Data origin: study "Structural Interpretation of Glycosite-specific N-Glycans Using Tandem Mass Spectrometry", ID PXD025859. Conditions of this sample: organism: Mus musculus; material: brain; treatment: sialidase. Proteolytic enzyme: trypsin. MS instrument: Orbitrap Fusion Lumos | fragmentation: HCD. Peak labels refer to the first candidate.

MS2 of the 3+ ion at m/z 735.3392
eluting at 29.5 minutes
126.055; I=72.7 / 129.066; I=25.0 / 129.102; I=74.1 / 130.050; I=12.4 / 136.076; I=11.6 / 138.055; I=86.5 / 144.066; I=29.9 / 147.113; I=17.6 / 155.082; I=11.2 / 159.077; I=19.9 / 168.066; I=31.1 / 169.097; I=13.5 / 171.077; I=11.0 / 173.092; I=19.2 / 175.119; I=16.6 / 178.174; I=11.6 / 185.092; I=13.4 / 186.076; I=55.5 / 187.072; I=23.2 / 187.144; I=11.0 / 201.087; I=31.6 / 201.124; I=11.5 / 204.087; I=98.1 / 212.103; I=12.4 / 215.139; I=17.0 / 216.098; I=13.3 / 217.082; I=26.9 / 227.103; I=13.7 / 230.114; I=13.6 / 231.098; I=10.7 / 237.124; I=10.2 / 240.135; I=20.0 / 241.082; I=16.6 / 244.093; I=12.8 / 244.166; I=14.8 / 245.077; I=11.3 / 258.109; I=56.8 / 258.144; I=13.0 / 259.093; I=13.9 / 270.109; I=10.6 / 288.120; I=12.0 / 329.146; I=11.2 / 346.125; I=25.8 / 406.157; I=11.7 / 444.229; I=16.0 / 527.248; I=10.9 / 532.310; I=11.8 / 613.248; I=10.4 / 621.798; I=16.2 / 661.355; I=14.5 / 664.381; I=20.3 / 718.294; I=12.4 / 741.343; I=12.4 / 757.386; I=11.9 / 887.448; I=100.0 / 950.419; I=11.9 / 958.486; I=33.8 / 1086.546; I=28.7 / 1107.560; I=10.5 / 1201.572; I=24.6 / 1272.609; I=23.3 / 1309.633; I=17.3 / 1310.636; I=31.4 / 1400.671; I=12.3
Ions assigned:
y1+ +K 147.113
y5+ 532.310
y6+ +E 661.355
y8+ +PE 887.448
y8++ 444.229
y9+ +A 958.486
y11+ +GA 1086.546
y12+ +D 1201.572
y13+ +A 1272.609
y15+ +GA 1400.671
b2+ +AG 129.066
b3+ +E 258.109
b4+ +A 329.146
y1-H2O+ 129.102
y5-NH3++ 258.144
a3+ 230.114
int AAP 240.135
int ADG 244.093
int EAS-H2O 270.109
int EAS 288.120
int PEEGEA 613.248
Top candidate: AGEASAESTGAADGAAPEEGEAKK
Certainty: 0.99
Mods: none | Molecular formula: C88H142N26O40 | Calculated monoisotopic mass: 2202.9877 Da | Precursor mass error: +3.7 ppm | Bonds covered: 12 of 23 | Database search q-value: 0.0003 | Protein match: Brain acid soluble protein 1 (Basp1, Q91XV3) | Protein's organism: Mus musculus | Measured neutral mass: 2202.996 Da | Order not shown by the fragments: A1-G2, S5-T9, G10-A11, G14-A15, P17-E18, G20-K23